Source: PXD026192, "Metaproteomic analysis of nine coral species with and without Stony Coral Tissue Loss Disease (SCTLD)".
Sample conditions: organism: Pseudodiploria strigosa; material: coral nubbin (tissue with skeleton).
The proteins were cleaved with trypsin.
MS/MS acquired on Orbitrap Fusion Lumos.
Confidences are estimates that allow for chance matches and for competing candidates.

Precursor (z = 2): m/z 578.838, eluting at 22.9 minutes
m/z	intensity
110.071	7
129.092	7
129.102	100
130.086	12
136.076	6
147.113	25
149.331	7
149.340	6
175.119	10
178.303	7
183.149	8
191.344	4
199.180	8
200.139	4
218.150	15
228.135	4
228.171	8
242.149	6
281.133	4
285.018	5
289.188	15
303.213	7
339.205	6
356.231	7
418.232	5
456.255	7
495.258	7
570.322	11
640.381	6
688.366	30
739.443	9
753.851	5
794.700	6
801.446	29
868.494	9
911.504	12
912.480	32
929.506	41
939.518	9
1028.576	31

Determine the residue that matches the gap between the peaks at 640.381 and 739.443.
That is a gap of 99.062, so it matches valine (V) (residue mass 99.068).

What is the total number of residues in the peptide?
Residues: 11.

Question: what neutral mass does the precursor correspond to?
1155.661 Da, found by subtracting 1.00728 from the m/z and multiplying the difference by 2.

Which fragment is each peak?
y_1-H2O 129.10, y_1-NH3 130.09, y_1 147.11, y_2-H2O 200.14, y_2 218.15, VQ internal 228.14, b_2 228.17, QL internal 242.15, y_3 289.19, b_3-NH3 339.21, b_3 356.23, y_4 418.23, y_9-H2O²⁺ 456.26, precursor-NH3²⁺ 570.32, b_6 640.38, y_7 688.37, b_7 739.44, y_8 801.45, b_8 868.49, y_9-H2O 911.50, y_9-NH3 912.48, y_9 929.51, b_9 939.52, y_10 1028.58

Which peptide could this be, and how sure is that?
- KVQLGNVEAAK 99%

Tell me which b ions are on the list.
b2, b3, b6, b7, b8 and b9.